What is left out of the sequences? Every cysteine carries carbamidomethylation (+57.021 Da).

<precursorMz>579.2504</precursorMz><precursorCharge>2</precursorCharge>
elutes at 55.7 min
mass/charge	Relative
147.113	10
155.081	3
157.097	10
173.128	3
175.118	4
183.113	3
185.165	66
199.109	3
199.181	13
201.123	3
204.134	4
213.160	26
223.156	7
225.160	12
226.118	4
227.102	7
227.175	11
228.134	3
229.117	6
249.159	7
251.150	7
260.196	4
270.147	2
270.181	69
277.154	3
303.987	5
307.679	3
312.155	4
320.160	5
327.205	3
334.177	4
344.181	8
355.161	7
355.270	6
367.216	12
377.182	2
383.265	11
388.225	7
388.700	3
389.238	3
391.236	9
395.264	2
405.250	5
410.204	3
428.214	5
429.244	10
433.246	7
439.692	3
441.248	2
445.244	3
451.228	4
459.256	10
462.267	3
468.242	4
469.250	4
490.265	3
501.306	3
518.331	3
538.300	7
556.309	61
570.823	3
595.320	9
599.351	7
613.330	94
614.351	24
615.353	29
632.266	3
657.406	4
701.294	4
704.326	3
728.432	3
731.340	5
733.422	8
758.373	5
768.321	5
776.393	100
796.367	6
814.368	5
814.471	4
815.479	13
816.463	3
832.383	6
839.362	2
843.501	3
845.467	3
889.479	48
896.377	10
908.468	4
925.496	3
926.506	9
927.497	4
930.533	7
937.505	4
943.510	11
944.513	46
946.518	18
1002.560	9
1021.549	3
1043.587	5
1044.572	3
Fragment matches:
m/z 147.11: y1
m/z 391.24: y3
m/z 768.32: y6
m/z 839.36: y7
m/z 896.38: y8
m/z 277.15: y2-NH3
m/z 704.33: y6-CH4SO
m/z 832.38: y8-CH4SO
m/z 439.69: y8-H2O²⁺
Potential peptides:
- GGFGAM[Oxidation]DDPFK: 0.90
Mods: oxidation on M6
Formula: C51H72N12O17S
Calculated mass: 1156.4859 Da
Mass error: +0.3 ppm
Species: Bos taurus
Order taken from the database: G1-F3, M6-D8, P9-F10
Likely interfering peptide: LVESLPQEIK (2+, m/z 578.33): b2 213.16, y2 260.20, y3 389.24, y5 614.35, y7 814.47, y8 943.51

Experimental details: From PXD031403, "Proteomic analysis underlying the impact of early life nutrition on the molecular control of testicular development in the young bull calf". Taxon: Bos taurus. Sample conditions: material: testes parenchyma. Digestion: trypsin. Instrument: Q Exactive (fragmentation by HCD).